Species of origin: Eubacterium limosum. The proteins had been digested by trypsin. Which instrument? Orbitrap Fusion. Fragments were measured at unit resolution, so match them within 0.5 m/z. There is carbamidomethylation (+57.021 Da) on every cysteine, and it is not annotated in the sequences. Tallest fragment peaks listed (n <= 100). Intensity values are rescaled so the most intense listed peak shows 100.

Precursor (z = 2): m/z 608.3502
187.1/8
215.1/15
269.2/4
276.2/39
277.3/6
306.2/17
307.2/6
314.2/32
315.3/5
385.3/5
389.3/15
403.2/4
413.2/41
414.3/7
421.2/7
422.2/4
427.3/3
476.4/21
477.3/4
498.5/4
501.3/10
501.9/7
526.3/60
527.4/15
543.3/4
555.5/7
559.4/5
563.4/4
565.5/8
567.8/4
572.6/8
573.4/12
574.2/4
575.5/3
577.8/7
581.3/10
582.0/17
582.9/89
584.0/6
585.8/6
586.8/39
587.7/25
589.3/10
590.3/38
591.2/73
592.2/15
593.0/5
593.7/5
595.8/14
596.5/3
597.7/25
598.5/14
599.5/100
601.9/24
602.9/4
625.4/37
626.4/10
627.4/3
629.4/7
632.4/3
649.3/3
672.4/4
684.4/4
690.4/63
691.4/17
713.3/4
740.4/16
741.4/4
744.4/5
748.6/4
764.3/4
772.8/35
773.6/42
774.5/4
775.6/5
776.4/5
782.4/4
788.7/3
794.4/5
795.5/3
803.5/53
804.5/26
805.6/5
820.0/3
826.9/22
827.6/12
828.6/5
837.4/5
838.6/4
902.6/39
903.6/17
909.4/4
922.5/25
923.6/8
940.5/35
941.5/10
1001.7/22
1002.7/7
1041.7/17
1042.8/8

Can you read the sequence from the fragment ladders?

The precursor ion (m/z 608.3502, charge 2+) has a neutral mass of 1214.686 Da.

From a start of water plus a proton (19.018), the y ions read from the C-terminal end:
y2 276.2: +257.2 = a gap that fits A + W, or C(+57.02) + P, or E + K/Q, or R + T (order open)
y3 389.3: +113.1 = L/I
y4 476.4: +87.1 = S
y5 591.2: +114.8 = D
y6 690.4: +99.2 = V
y7 803.5: +113.1 = L/I
y8 902.6: +99.1 = V
y9 1001.7: +99.1 = V
From the last y ion to the whole peptide (MH+): 214.0 = a gap that fits D + V, or L/I + T (order open)

Here is the b series, read from the N-terminus and starting from a proton (1.007):
b2 215.1: +214.1 = a gap that fits D + V, or L/I + T (order open)
b3 314.2: +99.1 = V
b4 413.2: +99.0 = V
b5 526.3: +113.1 = L/I
b6 625.4: +99.1 = V
b7 740.4: +115.0 = D
b8 827.6: +87.2 = S
b9 940.5: +112.9 = L/I
b10 1041.7: +101.2 = T
MH+ minus water minus the last b ion: 156.0 = R

Putting the steps together: <gap 214.1>VVLVDSLTR. This is not a full sequence. Any L could be I.

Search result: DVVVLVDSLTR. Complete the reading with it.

Gap 214.1 -> DV (214.095)
Peptide mass: 1214.687 Da (calculated).

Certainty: near certain
Assigned peaks: 187.1 (a2); 215.1 (b2); 276.2 (y2); 314.2 (b3); 385.3 (a4); 389.3 (y3); 413.2 (b4); 414.3 (b4 isotope); 476.4 (y4); 477.3 (y4 isotope); 501.3 (y9++); 526.3 (b5); 527.4 (b5 isotope); 573.4 (y5-H2O); 591.2 (y5); 592.2 (y5 isotope); 599.5 (precursor-H2O++); 625.4 (b6); 626.4 (b6 isotope); 672.4 (y6-H2O); 690.4 (y6); 691.4 (y6 isotope); 740.4 (b7); 741.4 (b7 isotope); 803.5 (y7); 804.5 (y7 isotope); 827.6 (b8); 828.6 (b8 isotope); 902.6 (y8); 903.6 (y8 isotope); 922.5 (b9-H2O); 923.6 (b9-H2O isotope); 940.5 (b9); 941.5 (b9 isotope); 1001.7 (y9); 1002.7 (y9 isotope); 1041.7 (b10); 1042.8 (b10 isotope)